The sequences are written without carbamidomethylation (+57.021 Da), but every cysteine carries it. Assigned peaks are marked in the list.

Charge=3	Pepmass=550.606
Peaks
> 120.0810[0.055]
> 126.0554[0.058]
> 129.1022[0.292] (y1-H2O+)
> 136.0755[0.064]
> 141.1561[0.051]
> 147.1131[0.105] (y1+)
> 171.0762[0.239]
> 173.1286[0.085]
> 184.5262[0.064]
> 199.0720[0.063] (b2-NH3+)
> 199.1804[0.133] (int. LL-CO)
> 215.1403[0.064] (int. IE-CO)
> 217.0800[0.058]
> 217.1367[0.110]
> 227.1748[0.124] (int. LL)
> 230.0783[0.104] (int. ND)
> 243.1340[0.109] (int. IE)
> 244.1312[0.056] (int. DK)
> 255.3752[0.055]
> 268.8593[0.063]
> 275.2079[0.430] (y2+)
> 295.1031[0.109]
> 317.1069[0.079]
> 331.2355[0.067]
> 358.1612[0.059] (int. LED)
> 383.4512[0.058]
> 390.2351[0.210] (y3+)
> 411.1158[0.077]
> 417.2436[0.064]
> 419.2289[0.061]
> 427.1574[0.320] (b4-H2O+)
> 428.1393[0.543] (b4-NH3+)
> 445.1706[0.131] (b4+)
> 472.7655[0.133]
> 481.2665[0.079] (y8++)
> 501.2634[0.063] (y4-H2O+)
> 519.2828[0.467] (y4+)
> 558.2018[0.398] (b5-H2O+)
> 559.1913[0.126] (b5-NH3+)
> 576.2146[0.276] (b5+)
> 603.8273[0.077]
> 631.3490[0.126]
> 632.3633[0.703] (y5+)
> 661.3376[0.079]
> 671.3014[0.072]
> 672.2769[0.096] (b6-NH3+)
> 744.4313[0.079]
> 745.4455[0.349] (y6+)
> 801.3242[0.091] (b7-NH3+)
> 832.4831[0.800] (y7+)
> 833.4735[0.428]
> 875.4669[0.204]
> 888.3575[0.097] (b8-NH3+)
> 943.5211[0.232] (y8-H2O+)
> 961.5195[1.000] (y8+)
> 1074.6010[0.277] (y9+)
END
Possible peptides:
- QSNDMIESLLEDKK 99%
Elemental formula: C68H116N18O27S
Calculated monoisotopic mass: 1648.7978 Da
Explained intensity: 75%
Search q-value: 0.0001
Organism: Trichoplusia ni
Neutral mass: 1648.796 Da
Residues the ladder does not order: Q1-D4

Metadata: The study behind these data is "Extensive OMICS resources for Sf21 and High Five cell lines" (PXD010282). Organisms in this study: Spodoptera frugiperda and Trichoplusia ni. The sample: strain: High Five; material: cells; extract: tryptic peptides, high pH reversed-phase prefractionated; method: MaxQuant Andromeda peak list, HCD FTMS. For digestion, trypsin was used. Charge deconvolution was applied to those fragments whose charge was readable.